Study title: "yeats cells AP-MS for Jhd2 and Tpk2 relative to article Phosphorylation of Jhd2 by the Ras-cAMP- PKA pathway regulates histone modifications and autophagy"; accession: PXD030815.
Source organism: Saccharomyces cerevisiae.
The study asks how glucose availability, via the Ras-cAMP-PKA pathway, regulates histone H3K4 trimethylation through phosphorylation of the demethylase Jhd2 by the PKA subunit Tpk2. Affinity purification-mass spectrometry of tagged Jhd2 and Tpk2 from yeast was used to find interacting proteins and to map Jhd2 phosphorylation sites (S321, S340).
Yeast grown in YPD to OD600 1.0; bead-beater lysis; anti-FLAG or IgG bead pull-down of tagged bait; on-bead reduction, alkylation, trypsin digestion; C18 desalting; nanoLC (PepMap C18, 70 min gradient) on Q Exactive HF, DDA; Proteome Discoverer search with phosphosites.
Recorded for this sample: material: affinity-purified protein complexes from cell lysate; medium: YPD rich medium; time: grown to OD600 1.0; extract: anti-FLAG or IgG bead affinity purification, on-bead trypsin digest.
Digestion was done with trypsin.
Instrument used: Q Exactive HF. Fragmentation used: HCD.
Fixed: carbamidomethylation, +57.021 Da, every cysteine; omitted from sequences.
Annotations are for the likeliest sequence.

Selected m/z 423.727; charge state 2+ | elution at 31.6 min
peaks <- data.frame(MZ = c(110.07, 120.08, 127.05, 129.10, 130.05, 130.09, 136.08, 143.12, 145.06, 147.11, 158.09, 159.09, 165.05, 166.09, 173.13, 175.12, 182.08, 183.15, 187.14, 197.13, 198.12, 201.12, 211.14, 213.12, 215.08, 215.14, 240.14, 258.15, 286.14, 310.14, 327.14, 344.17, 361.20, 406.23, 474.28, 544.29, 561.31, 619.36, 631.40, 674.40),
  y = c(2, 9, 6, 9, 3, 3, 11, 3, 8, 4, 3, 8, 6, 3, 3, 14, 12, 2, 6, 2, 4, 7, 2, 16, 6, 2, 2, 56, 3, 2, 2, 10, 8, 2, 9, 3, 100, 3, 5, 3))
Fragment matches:
- 175.12: y1
- 361.20: y2
- 474.28: y3
- 561.31: y4
- 674.40: y5
- 286.14: b3
- 158.09: y1-NH3
- 344.17: y2-NH3
- 544.29: y4-NH3
- 145.06: a2
- 258.15: a3
- 173.13: internal IS-CO
- 201.12: internal IS
- 159.09: W immonium
Peptide candidates:
1) GDISLWR (high, 99%)
Chemical formula: C38H59N11O11
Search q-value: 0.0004
Source protein: Histone demethylase JHD2 (JHD2, P47156)
Location: 156-162
Protein's organism: Saccharomyces cerevisiae